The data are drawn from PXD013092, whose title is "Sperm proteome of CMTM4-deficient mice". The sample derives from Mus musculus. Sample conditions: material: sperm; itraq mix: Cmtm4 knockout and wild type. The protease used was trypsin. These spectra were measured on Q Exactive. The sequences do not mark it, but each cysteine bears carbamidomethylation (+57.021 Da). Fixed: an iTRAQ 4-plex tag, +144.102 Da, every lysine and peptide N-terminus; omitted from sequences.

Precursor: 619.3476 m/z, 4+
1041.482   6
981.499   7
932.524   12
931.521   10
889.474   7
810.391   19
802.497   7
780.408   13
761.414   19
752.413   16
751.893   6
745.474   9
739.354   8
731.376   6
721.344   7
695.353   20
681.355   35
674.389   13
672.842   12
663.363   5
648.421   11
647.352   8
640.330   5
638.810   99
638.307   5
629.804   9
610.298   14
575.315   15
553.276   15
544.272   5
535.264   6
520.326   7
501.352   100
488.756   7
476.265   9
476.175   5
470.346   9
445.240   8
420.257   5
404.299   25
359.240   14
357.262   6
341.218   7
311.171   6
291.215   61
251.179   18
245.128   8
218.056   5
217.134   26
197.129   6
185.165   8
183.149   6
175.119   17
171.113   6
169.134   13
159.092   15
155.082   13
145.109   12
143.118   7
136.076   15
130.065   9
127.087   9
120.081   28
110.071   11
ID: MTVYLHSENGILGLGPFPLK - 99%
Formula: C110[13C]6H184N26[15N]2O29S | Precursor error: -1.4 ppm | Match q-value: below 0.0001 | Precursor neutral mass: 2473.361 Da | Order taken from the database: M1-V3, Y4-L5
Peak annotations: Imm-H 110.071, Imm-F 120.081, internal-GP-CO 127.087, Imm-Y 136.076, internal-GI-CO 143.118, cleaved tag 145.109, internal-GP 155.082, internal-GI 171.113, internal-PF-CO 217.134, internal-PF 245.128, y3(2+) 251.179, y1 291.215, internal-GILG 341.218, y2 404.299, b6(2+) 445.240, b3 476.265, b7(2+) 488.756, y3 501.352, b8-H2O(2+) 544.272, b8(2+) 553.276, b9(2+) 610.298, b10-H2O(2+) 629.804, b10(2+) 638.810, y4 648.421, b11(2+) 695.353, y5 745.474, b12(2+) 751.893, b5 752.413, b13(2+) 780.408, y6 802.497, b6 889.474